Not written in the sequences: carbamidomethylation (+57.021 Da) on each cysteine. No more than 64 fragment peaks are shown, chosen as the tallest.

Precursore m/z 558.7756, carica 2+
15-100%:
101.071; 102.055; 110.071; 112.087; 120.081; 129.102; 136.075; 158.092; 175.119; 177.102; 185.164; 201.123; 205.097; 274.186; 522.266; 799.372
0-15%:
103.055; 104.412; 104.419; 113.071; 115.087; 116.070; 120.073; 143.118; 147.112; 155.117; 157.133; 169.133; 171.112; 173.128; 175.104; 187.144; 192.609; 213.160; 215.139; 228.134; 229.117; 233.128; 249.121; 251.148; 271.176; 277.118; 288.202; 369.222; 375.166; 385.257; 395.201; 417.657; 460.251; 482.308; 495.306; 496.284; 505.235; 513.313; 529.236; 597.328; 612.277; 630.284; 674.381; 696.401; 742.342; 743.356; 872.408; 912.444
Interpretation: GFLGGYPYSR
Estimated probability: 0.99
Competing matches: nothing close
Modifications: none
Calculated mass: 1115.5400 Da
Mass error: -3.0 ppm
Cleavages seen: 4 of 9
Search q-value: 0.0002
Protein: TldD/PmbA family protein (L490_4180, A0ABR4RII5)
Protein positions: 177-186
Organism: Bordetella bronchiseptica
Residues whose order the peaks leave open: G1-F2, G4-Y6, P7-S9
Fragment ions: immonium R-NH3 = 112.09, immonium F = 120.08, immonium Y = 136.08, int LG-CO = 143.12, y1-NH3 = 158.09, int LG = 171.11, y1 = 175.12, a2 = 177.10, b2 = 205.10, int LGG = 228.13, int GGYP = 375.17, y4-NH3 = 505.24, y4 = 522.27, y7 = 799.37

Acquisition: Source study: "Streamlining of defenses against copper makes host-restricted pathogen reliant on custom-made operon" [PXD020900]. Sample: Bordetella bronchiseptica. Sample conditions: material: cells; medium: Stainer-Scholte medium. Proteins were digested with trypsin. MS instrument: Q Exactive.